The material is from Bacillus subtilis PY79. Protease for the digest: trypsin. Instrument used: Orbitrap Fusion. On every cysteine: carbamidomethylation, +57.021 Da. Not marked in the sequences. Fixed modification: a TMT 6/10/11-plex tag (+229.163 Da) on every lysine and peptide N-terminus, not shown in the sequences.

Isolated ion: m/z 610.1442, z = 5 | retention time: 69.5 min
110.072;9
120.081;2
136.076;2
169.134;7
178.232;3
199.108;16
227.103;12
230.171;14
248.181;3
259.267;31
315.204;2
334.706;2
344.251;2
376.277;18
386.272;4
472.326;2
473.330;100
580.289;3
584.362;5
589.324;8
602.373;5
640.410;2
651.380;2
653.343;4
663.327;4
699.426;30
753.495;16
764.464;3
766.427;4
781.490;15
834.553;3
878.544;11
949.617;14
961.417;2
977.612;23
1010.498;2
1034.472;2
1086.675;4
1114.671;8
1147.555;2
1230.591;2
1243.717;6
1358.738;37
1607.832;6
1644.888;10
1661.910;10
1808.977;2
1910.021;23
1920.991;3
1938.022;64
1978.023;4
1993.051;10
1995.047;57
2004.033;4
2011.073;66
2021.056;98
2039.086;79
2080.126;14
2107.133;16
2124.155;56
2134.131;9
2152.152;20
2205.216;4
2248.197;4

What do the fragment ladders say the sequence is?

Since the precursor at m/z 610.1442 has charge 5+, its neutral mass is 3045.685 Da.

The y-ion series, read from the C-terminus, with a start of 19.018 (water plus a proton):
y1 376.277: +357.259 = K(+229.16)
y2 473.330: +97.053 = P
y3 602.373: +129.043 = E
y4 699.426: +97.053 = P
Beyond the last y ion, up to the whole peptide (MH+): 2347.27 = a gap that this step does not resolve

b ladder, read from the N-terminal end, beginning with a proton (1.007):
b1 386.272: +385.265 = R with the terminal +229.16
b 781.490: +395.218 = a gap that this step does not resolve
b 878.544: +97.054 = P
b 977.612: +99.068 = V
b 1114.671: +137.059 = H
b 1243.717: +129.046 = E
b 1358.738: +115.021 = D
b 1661.910: +303.172 = perhaps F + R (order unknown)
b 1808.977: +147.067 = F
b 1938.022: +129.045 = E
b 2039.086: +101.064 = T
b 2152.152: +113.066 = L/I

Joining the ladders at b 2152.152 and y 699.426: 196.12 = perhaps P + V (order unknown)

So far the sequence reads R[395.218]PVHED[303.172]FETL[196.12]PEPK, with masses in place of the unread parts. Mass does not tell L from I, so L stands for either.

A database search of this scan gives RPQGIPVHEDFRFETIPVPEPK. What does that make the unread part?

Gap 395.218 -> PQGI (395.217)
Gap 303.172 -> FR (303.170)
Gap 196.12 -> PV (196.121)
The peptide's calculated mass is 3045.681 Da.

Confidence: near certain, 99%
Peak labels:
110.07,Imm-H
120.08,Imm-F
199.11,int. PE-CO
227.10,int. PE
230.17,cleaved tag
334.71,b(4)++
376.28,y(1)
386.27,b(1)
473.33,y(2)
580.29,int. FRFE
584.36,y(3)-H2O
602.37,y(3)
651.38,b(4)-NH3
699.43,y(4)
753.50,a(5)
764.46,b(5)-NH3
781.49,b(5)
878.54,b(6)
949.62,a(7)
977.61,b(7)
1086.68,a(8)
1114.67,b(8)
1243.72,b(9)
1358.74,b(10)
1644.89,b(12)-NH3
1661.91,b(12)
1808.98,b(13)
1910.02,a(14)
1920.99,b(14)-NH3
1938.02,b(14)
2011.07,a(15)
2021.06,b(15)-H2O
2039.09,b(15)
2124.16,a(16)
2134.13,b(16)-H2O
2152.15,b(16)
2248.20,y(17)-H2O